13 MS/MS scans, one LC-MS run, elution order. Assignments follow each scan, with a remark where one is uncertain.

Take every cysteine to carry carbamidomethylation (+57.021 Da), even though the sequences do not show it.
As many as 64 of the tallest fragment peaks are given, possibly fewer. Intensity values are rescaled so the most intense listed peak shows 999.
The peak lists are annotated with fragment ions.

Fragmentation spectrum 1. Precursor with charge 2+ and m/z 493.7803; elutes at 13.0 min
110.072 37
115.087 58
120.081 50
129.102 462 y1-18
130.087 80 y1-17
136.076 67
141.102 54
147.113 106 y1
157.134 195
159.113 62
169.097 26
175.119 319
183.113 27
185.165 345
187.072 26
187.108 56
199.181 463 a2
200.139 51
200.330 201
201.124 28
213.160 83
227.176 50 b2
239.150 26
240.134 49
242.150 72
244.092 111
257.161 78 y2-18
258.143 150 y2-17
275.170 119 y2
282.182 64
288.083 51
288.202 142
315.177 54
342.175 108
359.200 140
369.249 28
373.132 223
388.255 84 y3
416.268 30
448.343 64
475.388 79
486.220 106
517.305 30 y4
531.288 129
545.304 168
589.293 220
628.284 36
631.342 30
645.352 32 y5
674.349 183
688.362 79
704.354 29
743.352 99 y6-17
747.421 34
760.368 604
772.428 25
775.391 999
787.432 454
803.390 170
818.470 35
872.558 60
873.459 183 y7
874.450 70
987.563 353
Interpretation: LIDQEIQK
Probability: 98%
Calculated mass: 985.5444 Da; Intensity explained: 22%; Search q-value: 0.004; Source protein: KH domain-containing, RNA-binding, signal transduction-associated protein 2 isoform X1 (408710, A0A7M7R558); Protein positions: 65-72; Species: Apis mellifera

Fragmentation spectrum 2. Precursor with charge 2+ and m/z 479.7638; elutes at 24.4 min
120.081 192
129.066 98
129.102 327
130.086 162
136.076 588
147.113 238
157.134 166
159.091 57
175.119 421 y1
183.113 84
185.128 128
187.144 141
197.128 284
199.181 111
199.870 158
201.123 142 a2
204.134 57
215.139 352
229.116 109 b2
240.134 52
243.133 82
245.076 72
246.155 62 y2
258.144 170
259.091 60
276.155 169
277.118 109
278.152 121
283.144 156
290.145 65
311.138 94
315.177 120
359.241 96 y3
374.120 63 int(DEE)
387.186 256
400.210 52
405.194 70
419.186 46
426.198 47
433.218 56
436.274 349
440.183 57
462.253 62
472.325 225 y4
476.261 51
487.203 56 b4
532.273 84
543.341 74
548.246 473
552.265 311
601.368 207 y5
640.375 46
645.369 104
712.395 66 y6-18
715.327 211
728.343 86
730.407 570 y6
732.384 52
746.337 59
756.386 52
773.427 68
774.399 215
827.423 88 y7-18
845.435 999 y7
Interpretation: IDEELLAR
Probability: 99%
Calculated mass: 957.5131 Da; Intensity explained: 30%; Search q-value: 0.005; Source protein: Tryptophan--tRNA ligase, cytoplasmic (LOC727582, A0A7M7GTS4); Protein positions: 50-57; Species: Apis mellifera

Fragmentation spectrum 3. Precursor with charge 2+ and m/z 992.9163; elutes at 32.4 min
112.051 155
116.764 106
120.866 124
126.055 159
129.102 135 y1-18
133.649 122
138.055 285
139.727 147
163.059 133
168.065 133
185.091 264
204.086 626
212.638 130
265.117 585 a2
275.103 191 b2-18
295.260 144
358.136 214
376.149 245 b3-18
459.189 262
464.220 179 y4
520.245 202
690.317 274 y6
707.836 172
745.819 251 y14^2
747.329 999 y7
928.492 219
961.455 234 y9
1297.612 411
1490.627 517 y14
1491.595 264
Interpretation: EYTTPDDSDTLGPEGMEK
Probability: 90%
Calculated mass: 1983.8255 Da; Intensity explained: 46%; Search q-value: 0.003; Source protein: Defective in cullin neddylation protein (410394, A0A7M7GUW2); Protein positions: 69-86; Species: Apis mellifera

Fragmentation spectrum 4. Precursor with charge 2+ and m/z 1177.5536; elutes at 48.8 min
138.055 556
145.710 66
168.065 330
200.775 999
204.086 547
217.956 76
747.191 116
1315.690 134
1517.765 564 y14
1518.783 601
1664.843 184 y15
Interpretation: CEDERFELDGVIETNASTIR
Probability: 60%

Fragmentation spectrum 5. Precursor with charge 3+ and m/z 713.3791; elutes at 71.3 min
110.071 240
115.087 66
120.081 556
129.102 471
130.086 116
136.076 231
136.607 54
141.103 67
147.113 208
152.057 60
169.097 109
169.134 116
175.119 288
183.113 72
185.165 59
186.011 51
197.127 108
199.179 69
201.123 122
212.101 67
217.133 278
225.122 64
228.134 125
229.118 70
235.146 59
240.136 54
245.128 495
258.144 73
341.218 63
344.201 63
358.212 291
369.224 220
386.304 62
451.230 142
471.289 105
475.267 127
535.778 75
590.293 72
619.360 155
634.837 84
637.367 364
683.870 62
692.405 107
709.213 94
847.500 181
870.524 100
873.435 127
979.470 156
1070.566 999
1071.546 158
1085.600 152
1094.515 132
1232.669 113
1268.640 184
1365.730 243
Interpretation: no peptide assigned

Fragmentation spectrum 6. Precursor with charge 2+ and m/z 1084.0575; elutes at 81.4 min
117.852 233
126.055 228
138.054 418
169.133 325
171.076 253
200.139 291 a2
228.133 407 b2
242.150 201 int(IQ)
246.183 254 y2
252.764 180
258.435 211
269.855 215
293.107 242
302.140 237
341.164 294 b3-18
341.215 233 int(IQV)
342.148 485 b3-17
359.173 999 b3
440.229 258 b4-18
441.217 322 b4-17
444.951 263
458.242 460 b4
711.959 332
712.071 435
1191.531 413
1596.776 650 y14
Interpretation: QVMVIPVSSQFDDYAIQVK
Probability: 90%
Calculated mass: 2166.1031 Da; Intensity explained: 55%; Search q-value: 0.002; Source protein: threonine--tRNA ligase (412200, A0A7M7MM36); Protein positions: 615-633; Species: Apis mellifera

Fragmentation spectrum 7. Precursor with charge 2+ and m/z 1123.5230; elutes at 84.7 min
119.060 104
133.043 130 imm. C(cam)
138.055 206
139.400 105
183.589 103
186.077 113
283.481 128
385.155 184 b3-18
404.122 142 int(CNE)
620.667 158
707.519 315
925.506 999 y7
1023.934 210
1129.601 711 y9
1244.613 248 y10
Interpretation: ELCNEQEVDGFPTLYLYR
Probability: 60%

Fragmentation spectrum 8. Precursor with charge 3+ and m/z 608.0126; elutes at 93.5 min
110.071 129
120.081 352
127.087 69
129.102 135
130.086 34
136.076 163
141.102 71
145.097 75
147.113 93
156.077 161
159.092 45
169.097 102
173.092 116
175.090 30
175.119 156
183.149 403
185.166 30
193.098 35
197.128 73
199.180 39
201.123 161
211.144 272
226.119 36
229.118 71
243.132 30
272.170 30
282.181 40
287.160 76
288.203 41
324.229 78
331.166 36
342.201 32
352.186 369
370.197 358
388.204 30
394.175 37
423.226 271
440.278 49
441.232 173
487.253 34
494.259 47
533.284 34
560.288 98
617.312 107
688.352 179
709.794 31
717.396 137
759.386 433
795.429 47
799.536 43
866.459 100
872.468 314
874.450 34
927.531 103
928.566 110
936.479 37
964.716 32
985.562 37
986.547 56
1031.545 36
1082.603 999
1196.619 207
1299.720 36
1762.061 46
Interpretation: none found

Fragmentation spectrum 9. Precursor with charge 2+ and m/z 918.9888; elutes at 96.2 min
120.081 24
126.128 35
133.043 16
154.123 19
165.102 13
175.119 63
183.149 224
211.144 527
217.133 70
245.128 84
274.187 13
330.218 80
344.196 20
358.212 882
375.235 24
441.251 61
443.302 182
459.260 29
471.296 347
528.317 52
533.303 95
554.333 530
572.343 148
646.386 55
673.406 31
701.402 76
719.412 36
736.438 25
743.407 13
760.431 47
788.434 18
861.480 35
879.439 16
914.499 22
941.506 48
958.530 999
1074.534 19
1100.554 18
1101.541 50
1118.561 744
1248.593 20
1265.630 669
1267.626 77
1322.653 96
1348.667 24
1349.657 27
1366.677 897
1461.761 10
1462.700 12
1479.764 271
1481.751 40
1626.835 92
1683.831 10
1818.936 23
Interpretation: no peptide assigned

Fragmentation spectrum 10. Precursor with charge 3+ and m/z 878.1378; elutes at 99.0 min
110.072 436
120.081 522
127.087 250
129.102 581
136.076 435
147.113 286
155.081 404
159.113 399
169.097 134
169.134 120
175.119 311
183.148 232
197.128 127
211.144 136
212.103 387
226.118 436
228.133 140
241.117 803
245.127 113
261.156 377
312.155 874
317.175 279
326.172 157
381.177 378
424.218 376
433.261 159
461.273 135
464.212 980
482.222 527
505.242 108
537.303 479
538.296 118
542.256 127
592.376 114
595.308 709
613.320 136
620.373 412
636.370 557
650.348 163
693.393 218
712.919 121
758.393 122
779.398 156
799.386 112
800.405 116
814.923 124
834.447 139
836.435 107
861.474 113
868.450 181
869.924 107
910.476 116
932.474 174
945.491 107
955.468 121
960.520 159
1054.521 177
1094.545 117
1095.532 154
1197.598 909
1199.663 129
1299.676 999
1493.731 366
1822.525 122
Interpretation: not identified

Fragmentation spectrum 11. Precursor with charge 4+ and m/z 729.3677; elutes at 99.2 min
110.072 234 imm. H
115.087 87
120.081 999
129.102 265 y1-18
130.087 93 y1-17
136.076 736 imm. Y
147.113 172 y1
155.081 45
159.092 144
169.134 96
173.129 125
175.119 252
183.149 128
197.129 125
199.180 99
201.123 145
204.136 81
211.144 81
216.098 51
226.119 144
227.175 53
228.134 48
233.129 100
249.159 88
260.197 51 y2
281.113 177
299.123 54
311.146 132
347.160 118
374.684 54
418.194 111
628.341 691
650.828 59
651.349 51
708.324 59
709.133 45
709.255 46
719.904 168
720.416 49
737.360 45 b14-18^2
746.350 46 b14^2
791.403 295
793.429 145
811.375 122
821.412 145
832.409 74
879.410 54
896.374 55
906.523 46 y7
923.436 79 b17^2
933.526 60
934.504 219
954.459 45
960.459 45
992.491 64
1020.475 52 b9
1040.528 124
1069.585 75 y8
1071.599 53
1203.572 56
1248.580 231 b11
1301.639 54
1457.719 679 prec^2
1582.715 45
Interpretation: ACIATHTHQIDVSGEPQYIEYIQLK
Probability: 90%
Calculated mass: 2913.4331 Da; Intensity explained: 31%; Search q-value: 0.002; Source protein: GTP cyclohydrolase 1 (LOC552075, A0A7M7RCS3); Protein positions: 100-124; Species: Apis mellifera

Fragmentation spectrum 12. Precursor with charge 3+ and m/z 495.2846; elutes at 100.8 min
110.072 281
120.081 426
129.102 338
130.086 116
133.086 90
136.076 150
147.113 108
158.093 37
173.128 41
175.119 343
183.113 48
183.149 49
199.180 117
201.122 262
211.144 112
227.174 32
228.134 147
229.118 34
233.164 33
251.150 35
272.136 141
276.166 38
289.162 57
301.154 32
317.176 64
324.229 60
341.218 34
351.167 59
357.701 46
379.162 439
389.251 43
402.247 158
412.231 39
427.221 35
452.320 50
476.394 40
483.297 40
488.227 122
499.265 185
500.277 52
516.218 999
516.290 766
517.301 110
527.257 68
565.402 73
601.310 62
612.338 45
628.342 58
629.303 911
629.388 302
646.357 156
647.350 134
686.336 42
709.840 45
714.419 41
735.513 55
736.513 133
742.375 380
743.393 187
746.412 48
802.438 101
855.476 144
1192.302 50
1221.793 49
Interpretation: unassigned

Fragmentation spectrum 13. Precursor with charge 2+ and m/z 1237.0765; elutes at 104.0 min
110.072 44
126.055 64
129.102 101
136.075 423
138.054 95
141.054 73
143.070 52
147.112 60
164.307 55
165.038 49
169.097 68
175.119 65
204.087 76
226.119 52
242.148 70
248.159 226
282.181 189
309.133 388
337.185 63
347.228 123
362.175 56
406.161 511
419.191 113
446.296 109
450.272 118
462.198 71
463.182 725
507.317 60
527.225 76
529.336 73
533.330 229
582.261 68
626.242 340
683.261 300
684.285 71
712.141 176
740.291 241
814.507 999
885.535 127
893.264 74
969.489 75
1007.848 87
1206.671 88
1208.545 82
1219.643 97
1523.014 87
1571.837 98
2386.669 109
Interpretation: no reliable match

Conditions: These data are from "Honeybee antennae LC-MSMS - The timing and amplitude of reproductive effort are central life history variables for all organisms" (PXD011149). Biological source: Apis mellifera. The sample was digested using trypsin. Spectrometer: Q Exactive.